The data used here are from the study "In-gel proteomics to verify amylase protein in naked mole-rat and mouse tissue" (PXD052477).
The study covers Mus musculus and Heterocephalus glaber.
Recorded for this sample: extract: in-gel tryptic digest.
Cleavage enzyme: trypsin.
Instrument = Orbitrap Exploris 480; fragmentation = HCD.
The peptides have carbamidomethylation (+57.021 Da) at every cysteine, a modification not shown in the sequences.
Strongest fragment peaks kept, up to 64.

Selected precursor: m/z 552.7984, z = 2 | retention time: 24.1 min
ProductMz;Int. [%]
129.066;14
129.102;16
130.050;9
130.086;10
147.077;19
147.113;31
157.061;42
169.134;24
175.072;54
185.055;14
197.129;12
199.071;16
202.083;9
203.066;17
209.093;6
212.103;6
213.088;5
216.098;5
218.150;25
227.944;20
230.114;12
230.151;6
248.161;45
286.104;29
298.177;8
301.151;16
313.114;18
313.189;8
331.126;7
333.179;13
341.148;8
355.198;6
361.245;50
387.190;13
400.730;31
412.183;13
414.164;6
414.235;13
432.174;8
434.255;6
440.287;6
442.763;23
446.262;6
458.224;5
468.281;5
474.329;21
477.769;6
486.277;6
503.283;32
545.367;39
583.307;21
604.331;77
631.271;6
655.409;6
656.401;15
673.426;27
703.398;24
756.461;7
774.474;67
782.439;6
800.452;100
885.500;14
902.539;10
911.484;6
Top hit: DSQTQAILTK - 99%
Modified residues: none
Molecular formula: C46H81N13O18
Monoisotopic mass: 1103.5823 Da
Mass error: -0.0 ppm
Intensity explained: 48%
Order not fixed by the main ion series: D1-S2
Marked peaks: y1-H2O = 129.102, y1-NH3 = 130.086, y1 = 147.113, a2 = 175.072, b2-H2O = 185.055, b2 = 203.066, QT-H2O internal = 212.103, SQ internal = 216.098, QT internal = 230.114, y2-H2O = 230.151, y2 = 248.161, TQA internal = 301.151, b3-H2O = 313.114, QAI internal = 313.189, b3 = 331.126, y3 = 361.245, b4-H2O = 414.164, TQAI internal = 414.235, b4 = 432.174, y8-H2O++ = 442.763, y4 = 474.329, y9-H2O++ = 486.277, y5 = 545.367, b6 = 631.271, y6-H2O = 655.409, y6-NH3 = 656.401, y6 = 673.426, y7-H2O = 756.461, y7 = 774.474, y8-NH3 = 885.500, y8 = 902.539